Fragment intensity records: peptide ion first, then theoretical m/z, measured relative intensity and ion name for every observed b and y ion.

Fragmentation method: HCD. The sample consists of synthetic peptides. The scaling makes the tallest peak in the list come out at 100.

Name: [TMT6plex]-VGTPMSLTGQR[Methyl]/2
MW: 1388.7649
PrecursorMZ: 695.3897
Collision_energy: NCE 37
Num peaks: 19
189.135 100 y1
317.193 5 y2
329.239 60 b1
374.215 8 y3
386.260 45 b2
475.262 8 y4
487.308 76 b3
588.346 6 y5
675.378 11 y6
715.401 23 b5
802.433 38 b6
806.419 6 y7
903.472 49 y8
915.517 16 b7
1004.519 6 y9
1016.565 8 b8
1061.541 54 y10
1073.586 9 b9
1201.645 8 b10

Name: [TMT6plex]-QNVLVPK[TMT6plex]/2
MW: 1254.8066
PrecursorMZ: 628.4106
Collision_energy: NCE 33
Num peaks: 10
358.229 18 b1
376.276 11 y1
472.272 14 b2
473.328 100 y2
571.340 23 b3
572.397 13 y3
684.424 33 b4
685.481 14 y4
783.493 47 b5
898.592 9 y6

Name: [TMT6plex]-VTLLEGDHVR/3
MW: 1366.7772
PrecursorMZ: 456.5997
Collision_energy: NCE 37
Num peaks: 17
175.119 34 y1
206.127 15 y3++
263.640 3 y4++
274.187 16 y2
292.151 8 y5++
329.239 28 b1
356.672 2 y6++
411.246 59 y3
430.286 100 b2
526.273 6 y4
543.370 95 b3
583.295 44 y5
656.454 18 b4
712.337 47 y6
785.497 2 b5
825.421 11 y7
957.545 3 b7